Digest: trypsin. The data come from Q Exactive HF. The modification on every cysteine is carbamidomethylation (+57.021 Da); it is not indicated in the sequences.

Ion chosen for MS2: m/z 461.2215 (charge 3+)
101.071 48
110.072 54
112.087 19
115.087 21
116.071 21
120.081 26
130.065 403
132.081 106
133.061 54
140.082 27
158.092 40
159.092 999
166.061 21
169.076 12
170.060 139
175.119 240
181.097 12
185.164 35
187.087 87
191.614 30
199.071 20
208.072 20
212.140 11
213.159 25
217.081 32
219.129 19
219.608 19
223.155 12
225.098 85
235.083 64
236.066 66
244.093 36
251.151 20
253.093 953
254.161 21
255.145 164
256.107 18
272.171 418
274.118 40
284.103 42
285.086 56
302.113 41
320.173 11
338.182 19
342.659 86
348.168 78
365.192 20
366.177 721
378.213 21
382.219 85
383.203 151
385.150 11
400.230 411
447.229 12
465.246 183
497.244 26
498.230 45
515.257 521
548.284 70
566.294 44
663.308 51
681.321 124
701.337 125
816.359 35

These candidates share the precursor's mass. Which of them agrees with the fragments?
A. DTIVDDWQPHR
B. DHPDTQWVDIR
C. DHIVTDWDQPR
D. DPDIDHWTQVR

C
Matched b and y ions per candidate: 2 for A, 2 for B, 11 for C and 1 for D.

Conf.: 99%
Peak labels:
| m/z | ion |
|---|---|
| 101.071 | Q immonium |
| 110.072 | H immonium |
| 112.087 | R-NH3 immonium |
| 158.092 | y1-NH3 |
| 159.092 | W immonium |
| 175.119 | y1 |
| 185.164 | int IV-CO |
| 199.071 | int TD-H2O |
| 213.159 | int IV |
| 217.081 | int TD |
| 223.155 | int HI-CO |
| 225.098 | a2 |
| 235.083 | b2-H2O |
| 244.093 | int DQ |
| 251.151 | int HI |
| 253.093 | b2 |
| 254.161 | y2-H2O |
| 255.145 | y2-NH3 |
| 272.171 | y2 |
| 274.118 | int DW-CO |
| 302.113 | int DW |
| 338.182 | a3 |
| 342.659 | y5-NH3++ |
| 348.168 | b3-H2O |
| 366.177 | b3 |
| 382.219 | y3-H2O |
| 383.203 | y3-NH3 |
| 400.230 | y3 |
| 465.246 | b4 |
| 497.244 | y4-H2O |
| 498.230 | y4-NH3 |
| 515.257 | y4 |
| 548.284 | b5-H2O |
| 566.294 | b5 |
| 663.308 | b6-H2O |
| 681.321 | b6 |
| 701.337 | y5 |
| 816.359 | y6 |